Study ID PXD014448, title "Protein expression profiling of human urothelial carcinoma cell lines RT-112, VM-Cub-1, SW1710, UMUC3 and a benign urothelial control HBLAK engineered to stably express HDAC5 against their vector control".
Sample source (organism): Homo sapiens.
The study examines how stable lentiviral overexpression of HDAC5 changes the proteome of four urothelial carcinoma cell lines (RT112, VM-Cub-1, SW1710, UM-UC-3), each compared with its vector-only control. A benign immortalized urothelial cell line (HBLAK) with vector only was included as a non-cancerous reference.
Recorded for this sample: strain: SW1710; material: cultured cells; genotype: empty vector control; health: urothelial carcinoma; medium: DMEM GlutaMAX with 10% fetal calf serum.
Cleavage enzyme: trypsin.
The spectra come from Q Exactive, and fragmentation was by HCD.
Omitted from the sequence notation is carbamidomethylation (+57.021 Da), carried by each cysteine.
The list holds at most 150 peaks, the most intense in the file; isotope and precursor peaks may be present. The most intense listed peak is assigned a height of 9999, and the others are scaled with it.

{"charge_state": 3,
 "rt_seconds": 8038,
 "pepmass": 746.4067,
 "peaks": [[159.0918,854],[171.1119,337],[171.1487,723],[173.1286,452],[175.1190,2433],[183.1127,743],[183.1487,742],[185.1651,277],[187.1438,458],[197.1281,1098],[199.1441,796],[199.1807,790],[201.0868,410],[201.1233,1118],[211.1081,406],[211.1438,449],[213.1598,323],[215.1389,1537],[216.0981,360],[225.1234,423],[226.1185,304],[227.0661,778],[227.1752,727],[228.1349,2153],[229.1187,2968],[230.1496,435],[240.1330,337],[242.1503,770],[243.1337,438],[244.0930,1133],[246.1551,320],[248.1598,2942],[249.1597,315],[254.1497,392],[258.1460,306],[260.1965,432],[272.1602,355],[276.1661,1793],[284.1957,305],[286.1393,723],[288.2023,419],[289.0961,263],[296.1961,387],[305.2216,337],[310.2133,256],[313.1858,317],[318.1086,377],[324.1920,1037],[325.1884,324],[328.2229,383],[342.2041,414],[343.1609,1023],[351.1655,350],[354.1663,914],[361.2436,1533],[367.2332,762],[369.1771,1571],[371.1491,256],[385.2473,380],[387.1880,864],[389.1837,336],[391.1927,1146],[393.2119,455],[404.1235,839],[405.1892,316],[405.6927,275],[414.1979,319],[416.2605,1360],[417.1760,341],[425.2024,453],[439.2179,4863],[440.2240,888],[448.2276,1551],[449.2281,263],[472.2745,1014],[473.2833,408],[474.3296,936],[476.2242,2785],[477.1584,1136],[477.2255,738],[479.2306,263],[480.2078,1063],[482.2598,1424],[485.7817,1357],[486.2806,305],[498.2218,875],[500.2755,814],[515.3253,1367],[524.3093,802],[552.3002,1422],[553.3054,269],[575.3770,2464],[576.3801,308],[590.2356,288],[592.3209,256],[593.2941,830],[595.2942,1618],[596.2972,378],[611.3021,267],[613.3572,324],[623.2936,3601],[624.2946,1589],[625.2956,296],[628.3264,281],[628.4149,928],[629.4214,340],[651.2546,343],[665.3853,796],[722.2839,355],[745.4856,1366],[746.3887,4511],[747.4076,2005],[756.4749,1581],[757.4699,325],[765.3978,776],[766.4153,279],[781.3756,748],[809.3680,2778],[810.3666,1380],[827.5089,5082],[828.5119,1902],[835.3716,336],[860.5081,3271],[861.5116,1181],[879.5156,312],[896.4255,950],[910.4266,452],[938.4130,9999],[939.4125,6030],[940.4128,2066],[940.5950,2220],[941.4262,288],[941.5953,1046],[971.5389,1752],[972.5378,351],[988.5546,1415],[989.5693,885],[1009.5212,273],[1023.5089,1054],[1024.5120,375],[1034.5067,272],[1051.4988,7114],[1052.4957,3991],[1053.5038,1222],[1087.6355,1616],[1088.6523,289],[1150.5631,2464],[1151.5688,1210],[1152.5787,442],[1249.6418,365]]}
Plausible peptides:
* (-17.03)-QLNHFWEIVVQDGITLITK (99%)
Formula: C105H161N25O29
Error: +4.0 ppm
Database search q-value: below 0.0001
From protein: X-ray repair cross-complementing protein 5 (XRCC5, P13010)
Position in protein: 670-688
Order taken from the database: Q1-L2, N3-H4, D12-I14, T18-K19
Labelled peaks:
159.09: Imm-W
197.13: a2
225.12: b2
230.15: y2-H2O
248.16: y2
254.15: int GIT-H2O
272.16: int GIT
286.14: int DGI
310.21: int ITL-H2O
324.19: int EIV-H2O
328.22: int ITL
342.20: int EIV
343.16: int VQD
361.24: y3
385.25: int GITL
387.19: int DGIT
405.19: b6++
405.69: b6++ isotope
414.20: int QDGI
448.23: a4
449.23: a4 isotope
474.33: y4
476.22: b4
477.23: b4 isotope
485.78: y9-H2O++
486.28: y9-H2O++ isotope
575.38: y5
576.38: y5 isotope
595.29: a5
596.30: a5 isotope
623.29: b5
624.29: b5 isotope
625.30: b5 2nd isotope
781.38: a6
809.37: b6
810.37: b6 isotope
860.51: y8
861.51: y8 isotope
938.41: b7
939.41: b7 isotope
940.41: b7 2nd isotope
971.54: y9-NH3
972.54: y9-NH3 isotope
988.55: y9
1023.51: a8
1024.51: a8 isotope
1051.50: b8
1052.50: b8 isotope
1053.50: b8 2nd isotope
1087.64: y10
1150.56: b9
1151.57: b9 isotope
1152.58: b9 2nd isotope
1249.64: b10